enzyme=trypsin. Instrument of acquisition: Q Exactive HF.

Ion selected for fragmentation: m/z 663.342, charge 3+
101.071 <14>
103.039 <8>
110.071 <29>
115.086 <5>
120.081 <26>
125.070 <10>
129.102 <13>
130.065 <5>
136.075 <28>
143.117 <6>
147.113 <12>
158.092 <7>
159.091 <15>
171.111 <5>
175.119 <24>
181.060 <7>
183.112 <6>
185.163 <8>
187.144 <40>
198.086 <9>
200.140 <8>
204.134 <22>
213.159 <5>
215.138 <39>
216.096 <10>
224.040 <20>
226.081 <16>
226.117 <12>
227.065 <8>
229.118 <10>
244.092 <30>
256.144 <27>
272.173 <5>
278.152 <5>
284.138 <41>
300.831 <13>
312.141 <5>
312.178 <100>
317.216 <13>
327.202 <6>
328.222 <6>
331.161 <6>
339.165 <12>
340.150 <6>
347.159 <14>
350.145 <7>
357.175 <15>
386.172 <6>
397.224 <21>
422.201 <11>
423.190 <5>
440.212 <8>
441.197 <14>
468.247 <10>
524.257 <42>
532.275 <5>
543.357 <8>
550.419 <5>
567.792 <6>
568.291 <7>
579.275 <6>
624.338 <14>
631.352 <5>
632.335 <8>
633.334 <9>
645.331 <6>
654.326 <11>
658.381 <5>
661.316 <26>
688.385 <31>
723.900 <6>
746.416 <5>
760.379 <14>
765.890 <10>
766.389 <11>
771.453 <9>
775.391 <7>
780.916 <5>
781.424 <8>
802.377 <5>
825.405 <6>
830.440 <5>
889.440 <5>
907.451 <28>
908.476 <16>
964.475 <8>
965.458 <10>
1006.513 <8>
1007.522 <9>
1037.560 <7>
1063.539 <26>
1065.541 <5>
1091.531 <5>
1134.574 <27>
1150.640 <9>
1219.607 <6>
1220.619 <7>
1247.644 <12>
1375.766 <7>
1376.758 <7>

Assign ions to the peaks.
{"y2": 312.178, "y4": 524.257, "int PW": 284.138, "int LT-28": 187.144, "int LT": 215.138, "b2": 244.092, "imm. H": 110.071, "y7": 907.451, "int PW-28": 256.144, "y10": 1134.574, "y5": 661.316, "y9": 1063.539, "imm. F": 120.081, "y1": 175.119, "int PWL": 397.224, "b2-18": 226.081, "b3": 357.175, "imm. W": 159.091, "b4-17": 441.197, "y11(2+)": 624.338, "a1": 101.071, "y6": 760.379, "b3-18": 339.165, "b9-17": 965.458, "int DL": 229.118, "a2": 216.096, "y8 isotope": 1007.522, "b2-17": 227.065, "b9-18": 964.475, "y8": 1006.513, "b4-18": 440.212, "y10(2+) isotope": 568.291, "int HPD": 350.145, "y1-17": 158.092, "y10(2+)": 567.792, "b3-17": 340.150, "y5(2+)": 331.161, "y7-18": 889.440, "y9(2+)": 532.275}

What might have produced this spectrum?
QDLTPWLAGVFVHPDHR, 0.99

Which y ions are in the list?
y1, y2, y4, y5, y6, y7, y8, y9, y10 and y11.

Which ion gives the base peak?
Peak m/z 312.178 -> y2: the last 2 residues (HR), charge 1+.

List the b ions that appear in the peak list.
b2 and b3.

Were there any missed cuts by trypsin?
The peptide contains none.